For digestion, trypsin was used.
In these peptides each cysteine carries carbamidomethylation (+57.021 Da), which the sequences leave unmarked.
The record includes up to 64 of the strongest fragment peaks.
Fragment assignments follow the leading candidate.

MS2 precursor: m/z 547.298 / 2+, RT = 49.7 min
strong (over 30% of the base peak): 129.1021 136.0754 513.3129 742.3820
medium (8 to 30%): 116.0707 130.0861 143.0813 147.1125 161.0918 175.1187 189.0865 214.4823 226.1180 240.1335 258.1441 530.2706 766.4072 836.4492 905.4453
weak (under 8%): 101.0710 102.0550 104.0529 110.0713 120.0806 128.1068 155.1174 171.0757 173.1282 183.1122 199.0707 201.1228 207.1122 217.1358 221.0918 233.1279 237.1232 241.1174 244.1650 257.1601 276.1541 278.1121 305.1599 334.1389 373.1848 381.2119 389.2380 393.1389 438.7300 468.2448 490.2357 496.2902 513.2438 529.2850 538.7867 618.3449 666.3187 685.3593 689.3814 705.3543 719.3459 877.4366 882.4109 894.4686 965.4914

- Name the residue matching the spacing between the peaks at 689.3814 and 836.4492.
  The gap is 147.0678, which matches phenylalanine (F), residue mass 147.0684.

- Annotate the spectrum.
  m/z 147.1125: y(1) +K
m/z 276.1541: y(2) +E
m/z 389.2380: y(3) +I
m/z 618.3449: y(6) +ASA
m/z 689.3814: y(7) +A
m/z 836.4492: y(8) +F
m/z 965.4914: y(9) +E
m/z 258.1441: b(2) +KE
m/z 705.3543: b(7)
m/z 129.1021: y(1)-H2O
m/z 130.0861: y(1)-NH3
m/z 240.1335: b(2)-H2O
m/z 241.1174: b(2)-NH3
m/z 538.7867: p-NH3²⁺
m/z 102.0550: immonium E
m/z 120.0806: immonium F

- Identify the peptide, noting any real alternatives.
  KEFAASAIEK
ID confidence: very strong, 99%

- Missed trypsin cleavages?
  Count: 1. Location: after K1.

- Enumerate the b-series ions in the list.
  b2 and b7.

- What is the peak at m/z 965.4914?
  m/z 965.4914: y(9), the last 9 residues (EFAASAIEK), charge 1+.

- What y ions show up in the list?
  y1, y2, y3, y6, y7, y8 and y9.